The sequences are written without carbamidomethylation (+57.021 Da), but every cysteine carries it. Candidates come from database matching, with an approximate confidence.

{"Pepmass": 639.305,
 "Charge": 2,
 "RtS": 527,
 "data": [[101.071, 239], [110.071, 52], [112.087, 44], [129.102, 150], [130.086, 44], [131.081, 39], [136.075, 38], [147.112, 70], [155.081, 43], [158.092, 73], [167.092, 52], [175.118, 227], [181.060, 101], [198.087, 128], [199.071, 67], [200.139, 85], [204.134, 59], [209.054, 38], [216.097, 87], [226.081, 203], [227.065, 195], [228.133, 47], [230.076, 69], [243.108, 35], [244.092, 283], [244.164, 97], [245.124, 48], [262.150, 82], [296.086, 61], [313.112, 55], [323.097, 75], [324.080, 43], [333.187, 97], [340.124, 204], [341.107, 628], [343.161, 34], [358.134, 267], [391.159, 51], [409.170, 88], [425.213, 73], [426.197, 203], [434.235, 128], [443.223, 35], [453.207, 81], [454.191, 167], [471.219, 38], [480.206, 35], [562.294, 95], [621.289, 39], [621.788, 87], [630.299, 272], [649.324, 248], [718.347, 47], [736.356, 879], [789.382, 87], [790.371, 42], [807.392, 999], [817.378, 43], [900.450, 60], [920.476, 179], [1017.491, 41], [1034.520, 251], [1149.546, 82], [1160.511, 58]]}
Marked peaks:
  175.12 y1 +R
  262.15 y2 +S
  333.19 y3 +A
  434.24 y4 +T
  562.29 y5 +Q
  649.32 y6 +S
  736.36 y7 +S
  807.39 y8 +A
  920.48 y9 +L
  1034.52 y10 +N
  1149.55 y11 +D
  244.09 b2 +QD
  358.13 b3 +N
  471.22 b4 +L
  158.09 y1-NH3
  245.12 y2-NH3
  718.35 y7-H2O
  789.38 y8-H2O
  790.37 y8-NH3
  1017.49 y10-NH3
  226.08 b2-H2O
  227.07 b2-NH3
  340.12 b3-H2O
  341.11 b3-NH3
  453.21 b4-H2O
  454.19 b4-NH3
  101.07 a1
  216.10 a2
  443.22 a4
  630.30 prec-H2O²⁺
  200.14 NL-CO internal
  228.13 NL internal
  230.08 DN internal
  343.16 DNL internal
  112.09 Imm-R-NH3
Interpretation: QDNLASSQTASR
Match confidence: almost certain, 99%
Modified residues: none; Monoisotopic mass: 1276.6008 Da; Explained intensity: 77%; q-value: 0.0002; Neutral mass: 1276.595 Da; Residues whose order the peaks leave open: none

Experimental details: Digestion: trypsin. Tandem mass spectra were obtained on Q Exactive HF by means of HCD fragmentation.